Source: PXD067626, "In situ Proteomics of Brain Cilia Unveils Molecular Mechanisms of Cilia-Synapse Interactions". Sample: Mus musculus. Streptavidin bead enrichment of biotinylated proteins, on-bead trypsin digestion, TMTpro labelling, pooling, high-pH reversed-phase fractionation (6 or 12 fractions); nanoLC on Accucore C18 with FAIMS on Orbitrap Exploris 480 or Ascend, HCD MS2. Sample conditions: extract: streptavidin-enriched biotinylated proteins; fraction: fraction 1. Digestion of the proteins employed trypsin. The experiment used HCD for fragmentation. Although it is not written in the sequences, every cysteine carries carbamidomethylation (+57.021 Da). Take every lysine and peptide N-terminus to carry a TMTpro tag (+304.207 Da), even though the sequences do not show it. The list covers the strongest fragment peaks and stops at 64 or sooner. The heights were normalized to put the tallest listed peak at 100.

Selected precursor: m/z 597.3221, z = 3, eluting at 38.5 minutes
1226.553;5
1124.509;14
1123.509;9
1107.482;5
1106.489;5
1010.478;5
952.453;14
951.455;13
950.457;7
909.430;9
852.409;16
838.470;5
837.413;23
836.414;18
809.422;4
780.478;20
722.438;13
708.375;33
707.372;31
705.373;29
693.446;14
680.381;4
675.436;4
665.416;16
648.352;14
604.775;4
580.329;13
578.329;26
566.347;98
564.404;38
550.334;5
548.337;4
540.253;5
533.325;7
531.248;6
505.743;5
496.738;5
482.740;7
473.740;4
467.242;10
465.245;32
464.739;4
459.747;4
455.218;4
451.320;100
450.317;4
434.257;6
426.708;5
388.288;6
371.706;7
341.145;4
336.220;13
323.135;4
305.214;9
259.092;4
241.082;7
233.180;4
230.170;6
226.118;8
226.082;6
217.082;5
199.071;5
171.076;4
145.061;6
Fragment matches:
- whole tag, 305.214
- b1, 434.257
- y1, 451.320
- b2, 533.325
- y2, 564.404
- b3, 648.352
- y3-18, 675.436
- y3, 693.446
- b4, 705.373
- y4, 780.478
- b5, 852.409
- b6, 909.430
- b7, 1010.478
- b9, 1226.553
Interpretation: EVDGM(ox)GTSEIK
ID confidence: 99%
Calculated monoisotopic mass: 1788.9425 Da; Intensity explained: 33%; Protein: Ryanodine receptor 2 (Ryr2, E9Q401); Protein positions: 345-355; Species: Mus musculus; Precursor neutral mass: 1788.944 Da; Stretches of unproven order: none